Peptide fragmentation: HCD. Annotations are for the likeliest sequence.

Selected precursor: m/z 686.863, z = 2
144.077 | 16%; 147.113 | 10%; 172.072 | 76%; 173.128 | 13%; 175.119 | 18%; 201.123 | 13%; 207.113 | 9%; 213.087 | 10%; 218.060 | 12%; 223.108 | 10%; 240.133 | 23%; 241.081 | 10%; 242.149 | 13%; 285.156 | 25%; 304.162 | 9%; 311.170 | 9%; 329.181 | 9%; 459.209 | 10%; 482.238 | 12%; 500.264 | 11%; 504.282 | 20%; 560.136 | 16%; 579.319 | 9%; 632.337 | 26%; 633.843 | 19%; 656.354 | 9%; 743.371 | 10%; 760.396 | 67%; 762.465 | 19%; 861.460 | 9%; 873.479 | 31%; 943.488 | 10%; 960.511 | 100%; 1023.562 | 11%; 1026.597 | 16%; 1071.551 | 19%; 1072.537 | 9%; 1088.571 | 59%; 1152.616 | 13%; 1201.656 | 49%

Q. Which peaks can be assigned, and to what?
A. [(144.077, "a1"), (172.072, "b1"), (173.128, "int SI-CO"), (175.119, "y1"), (201.123, "int SI"), (242.149, "int IQ"), (285.156, "b2"), (304.162, "y2"), (311.170, "int IQS-H2O"), (329.181, "int IQS"), (482.238, "b4-H2O"), (504.282, "y4"), (632.337, "y5"), (743.371, "y6-NH3"), (760.396, "y6"), (873.479, "y7"), (943.488, "y8-NH3"), (960.511, "y8"), (1071.551, "y9-NH3"), (1088.571, "y9"), (1201.656, "y10")]

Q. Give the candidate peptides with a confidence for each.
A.
1. [Carbamyl]-QIQSIQQSIER (confident, 99%)

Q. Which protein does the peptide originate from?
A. NHP2-like protein 1 (SNU13, P55769), residues 115 to 125.

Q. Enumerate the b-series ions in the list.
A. b1 and b2.

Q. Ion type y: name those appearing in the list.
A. y1, y2, y4, y5, y6, y7, y8, y9 and y10.